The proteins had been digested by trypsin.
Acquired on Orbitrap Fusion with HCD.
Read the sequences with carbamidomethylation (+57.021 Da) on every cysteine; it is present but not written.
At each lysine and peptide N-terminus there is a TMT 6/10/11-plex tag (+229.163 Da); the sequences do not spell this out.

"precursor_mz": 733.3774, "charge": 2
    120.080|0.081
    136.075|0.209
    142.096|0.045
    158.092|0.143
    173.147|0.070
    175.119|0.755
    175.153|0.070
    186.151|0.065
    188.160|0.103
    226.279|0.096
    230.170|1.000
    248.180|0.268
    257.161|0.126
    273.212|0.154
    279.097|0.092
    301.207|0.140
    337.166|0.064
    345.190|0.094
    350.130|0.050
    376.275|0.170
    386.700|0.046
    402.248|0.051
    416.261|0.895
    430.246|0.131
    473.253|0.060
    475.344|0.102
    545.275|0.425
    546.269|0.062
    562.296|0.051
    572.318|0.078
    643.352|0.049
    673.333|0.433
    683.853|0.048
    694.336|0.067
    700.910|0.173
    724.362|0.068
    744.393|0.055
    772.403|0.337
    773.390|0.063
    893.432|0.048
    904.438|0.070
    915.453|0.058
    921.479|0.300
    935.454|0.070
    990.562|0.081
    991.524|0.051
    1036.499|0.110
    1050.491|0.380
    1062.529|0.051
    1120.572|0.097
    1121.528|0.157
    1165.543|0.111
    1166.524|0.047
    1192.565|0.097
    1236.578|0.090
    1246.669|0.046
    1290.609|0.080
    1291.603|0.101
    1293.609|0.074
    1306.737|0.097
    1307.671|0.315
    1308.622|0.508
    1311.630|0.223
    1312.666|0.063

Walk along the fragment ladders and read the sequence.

Precursor m/z 733.3774, charge 2+, neutral mass 1464.740 Da.

The y series goes from the C-terminus, and its starting value is water plus a proton (19.018):
y1 175.119: +156.101 = R
y 416.261: +241.142 = a gap consistent with L/I + Q
y 921.479: +505.218 = a stretch of undetermined residues
y 1036.499: +115.020 = D
y 1165.543: +129.044 = E
Mass difference, last y ion to MH+: 300.20 = A with the terminal +229.16

The b ladder begins at 1.007 (a proton) and is read from the N-terminus:
b1 301.207: +300.200 = A with the terminal +229.16
b2 430.246: +129.039 = E
b3 545.275: +115.029 = D
b4 673.333: +128.058 = Q
b5 772.403: +99.070 = V
b7 1050.491: +278.088 = a gap consistent with D + Y, or M + M(+15.99)
b8 1121.528: +71.037 = A
b9 1192.565: +71.037 = A
Remaining mass between the last b ion and MH+ - H2O: 255.17 = a gap consistent with R + V

b 1192.565 plus y 175.119 differs from the neutral mass plus two protons by 99.07 = V

Partial sequence: AEDQV<278.088>AAVR.

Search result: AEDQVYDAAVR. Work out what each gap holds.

278.088 Da is YD, whose residues add up to 278.090.
The whole peptide comes to 1464.741 Da, against 1464.740 measured.

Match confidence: very high, 99%
Peaks accounted for: imm. Y at 136.075; y1-NH3 at 158.092; y1 at 175.119; intact tag at 230.170; y2-NH3 at 257.161; a1 at 273.212; int YD at 279.097; b1 at 301.207; y4 at 416.261; b2 at 430.246; b3 at 545.275; b4 at 673.333; p-H2O 2+ at 724.362; b5 at 772.403; y8 at 921.479; y9 at 1036.499; b7 at 1050.491; b8 at 1121.528; y10 at 1165.543; b9 at 1192.565